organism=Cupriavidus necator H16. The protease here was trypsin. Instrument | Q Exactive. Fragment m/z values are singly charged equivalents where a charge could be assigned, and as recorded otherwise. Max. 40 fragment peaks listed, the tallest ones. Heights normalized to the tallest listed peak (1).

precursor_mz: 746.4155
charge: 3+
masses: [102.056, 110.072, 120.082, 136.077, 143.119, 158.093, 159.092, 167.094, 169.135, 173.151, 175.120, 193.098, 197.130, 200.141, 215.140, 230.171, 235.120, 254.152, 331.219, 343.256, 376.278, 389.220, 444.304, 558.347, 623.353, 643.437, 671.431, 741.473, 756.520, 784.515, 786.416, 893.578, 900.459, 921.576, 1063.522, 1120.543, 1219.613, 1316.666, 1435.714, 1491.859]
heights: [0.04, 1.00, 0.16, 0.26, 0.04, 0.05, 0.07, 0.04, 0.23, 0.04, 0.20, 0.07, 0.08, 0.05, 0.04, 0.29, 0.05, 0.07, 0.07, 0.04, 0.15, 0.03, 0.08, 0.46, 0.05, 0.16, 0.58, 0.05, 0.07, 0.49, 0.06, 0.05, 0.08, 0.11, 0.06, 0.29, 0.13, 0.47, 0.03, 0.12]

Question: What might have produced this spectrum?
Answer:
1. (tmt)-TINLLHPVGYNYYATLR, 0.99

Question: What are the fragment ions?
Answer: 175.12 (y1), 623.35 (y5), 786.42 (y6), 900.46 (y7), 1063.52 (y8), 1120.54 (y9), 1219.61 (y10), 1316.67 (y11), 331.22 (b1), 444.30 (b2), 558.35 (b3), 671.43 (b4), 784.52 (b5), 921.58 (b6), 158.09 (y1-NH3), 1435.71 (y12-H2O), 643.44 (a4), 756.52 (a5), 893.58 (a6), 169.14 (internal PV-CO), 197.13 (internal PV), 215.14 (internal TL), 235.12 (internal HP), 254.15 (internal PVG), 110.07 (H immonium), 136.08 (Y immonium), 230.17 (intact tag)